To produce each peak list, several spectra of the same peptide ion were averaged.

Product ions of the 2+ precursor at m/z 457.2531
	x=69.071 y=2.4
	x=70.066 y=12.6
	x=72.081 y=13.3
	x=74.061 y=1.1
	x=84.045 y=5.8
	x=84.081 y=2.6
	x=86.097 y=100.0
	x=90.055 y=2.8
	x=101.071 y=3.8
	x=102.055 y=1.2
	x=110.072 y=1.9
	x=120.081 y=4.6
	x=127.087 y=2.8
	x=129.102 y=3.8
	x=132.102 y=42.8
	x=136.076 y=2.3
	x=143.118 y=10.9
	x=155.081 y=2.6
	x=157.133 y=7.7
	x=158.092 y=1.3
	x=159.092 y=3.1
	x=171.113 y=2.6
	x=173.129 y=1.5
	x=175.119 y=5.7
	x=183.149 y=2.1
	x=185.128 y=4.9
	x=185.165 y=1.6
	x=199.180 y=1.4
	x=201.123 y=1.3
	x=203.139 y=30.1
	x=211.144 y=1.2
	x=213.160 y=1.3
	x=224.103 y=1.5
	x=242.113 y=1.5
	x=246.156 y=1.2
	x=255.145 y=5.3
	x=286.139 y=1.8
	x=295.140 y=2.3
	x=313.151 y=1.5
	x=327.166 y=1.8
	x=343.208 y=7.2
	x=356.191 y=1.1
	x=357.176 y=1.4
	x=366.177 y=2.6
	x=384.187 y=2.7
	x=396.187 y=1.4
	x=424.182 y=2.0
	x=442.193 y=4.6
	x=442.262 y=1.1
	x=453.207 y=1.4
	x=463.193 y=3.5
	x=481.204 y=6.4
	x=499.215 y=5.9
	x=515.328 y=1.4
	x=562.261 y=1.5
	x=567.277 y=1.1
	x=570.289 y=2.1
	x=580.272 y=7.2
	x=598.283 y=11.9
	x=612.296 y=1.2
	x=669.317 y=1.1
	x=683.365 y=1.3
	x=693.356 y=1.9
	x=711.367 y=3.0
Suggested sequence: GPSAAN(+0.98)VIAL
Chance of being right: 99%
Calculated mass: 912.4916 Da
Backbone bonds with an ion: 8 of 9
From protein: Cold shock-like protein CspE (cspE, P0A972)
Taxon: Escherichia coli
Marked peaks:
70.066: immonium P
72.081: immonium V
86.097: immonium L/I
127.087: a2
132.102: y1
155.081: b2
185.128: y2-H2O
185.165: internal VI-CO
203.139: y2
213.160: internal VI
224.103: b3-H2O
242.113: b3
286.139: internal AN(+0.98)V
295.140: b4-H2O
313.151: b4
327.166: internal PSAA
356.191: a5
357.176: internal AAN(+0.98)V
366.177: b5-H2O
384.187: b5
442.193: internal PSAAN(+0.98)
481.204: b6-H2O
499.215: b6
570.289: a7
580.272: b7-H2O
598.283: b7
683.365: a8
693.356: b8-H2O
711.367: b8

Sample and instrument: Biological source: Escherichia coli. Precursors were fragmented using HCD.